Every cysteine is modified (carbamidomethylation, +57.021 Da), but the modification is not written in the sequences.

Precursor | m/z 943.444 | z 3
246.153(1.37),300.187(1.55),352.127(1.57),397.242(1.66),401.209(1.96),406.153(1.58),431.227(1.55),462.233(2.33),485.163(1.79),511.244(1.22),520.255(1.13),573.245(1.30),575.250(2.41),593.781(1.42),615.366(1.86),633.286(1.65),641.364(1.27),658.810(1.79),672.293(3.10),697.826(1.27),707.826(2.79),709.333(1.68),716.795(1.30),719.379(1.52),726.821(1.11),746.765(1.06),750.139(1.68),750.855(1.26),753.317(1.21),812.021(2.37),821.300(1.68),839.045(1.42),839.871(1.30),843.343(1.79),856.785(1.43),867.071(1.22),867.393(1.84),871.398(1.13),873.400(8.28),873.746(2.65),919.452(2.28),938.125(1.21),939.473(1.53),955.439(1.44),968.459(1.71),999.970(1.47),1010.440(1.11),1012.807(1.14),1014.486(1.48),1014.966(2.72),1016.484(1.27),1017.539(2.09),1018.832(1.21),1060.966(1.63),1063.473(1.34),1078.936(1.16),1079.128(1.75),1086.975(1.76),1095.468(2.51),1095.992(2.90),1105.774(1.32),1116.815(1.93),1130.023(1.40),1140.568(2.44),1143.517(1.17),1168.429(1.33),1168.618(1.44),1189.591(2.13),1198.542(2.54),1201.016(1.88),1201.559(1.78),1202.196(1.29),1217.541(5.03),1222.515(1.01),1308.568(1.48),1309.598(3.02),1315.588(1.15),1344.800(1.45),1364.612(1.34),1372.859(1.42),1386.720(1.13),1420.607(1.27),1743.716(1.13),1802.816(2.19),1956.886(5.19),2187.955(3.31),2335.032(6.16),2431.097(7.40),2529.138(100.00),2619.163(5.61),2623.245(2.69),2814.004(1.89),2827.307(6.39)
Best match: LVSPPFCAPGDICVEFAYHMYGLGK [0.99]
Modifications: only the fixed ones
Formula: C130H190N30O35S3
Calculated mass: 2827.3172 Da
Matched intensity: 46%
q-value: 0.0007
Stretches of unproven order: L1-V2, P9-G10, D11-V14, Y18-K25
Interpreted peaks: y8 (968.459), y9^2+ +A (520.255), y10^2+ +F (593.781), y11 +E (1315.588), y15 (1802.816), y17 +PG (1956.886), y18^2+ +A (1014.486), y19 +C (2187.955), y20 +F (2335.032), y22 +PP (2529.138), y23^2+ +S (1308.568), b3 +LVS (300.187), b4 +P (397.242), b6 +PF (641.364), int PPFCA (573.245)

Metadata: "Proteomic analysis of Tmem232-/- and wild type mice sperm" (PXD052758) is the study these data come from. The analysed material came from Mus musculus. Digestion enzyme: trypsin. Measurements were performed with timsTOF Pro as the instrument. Multiply charged fragments may be listed at their singly charged m/z, since the data were charge-deconvoluted.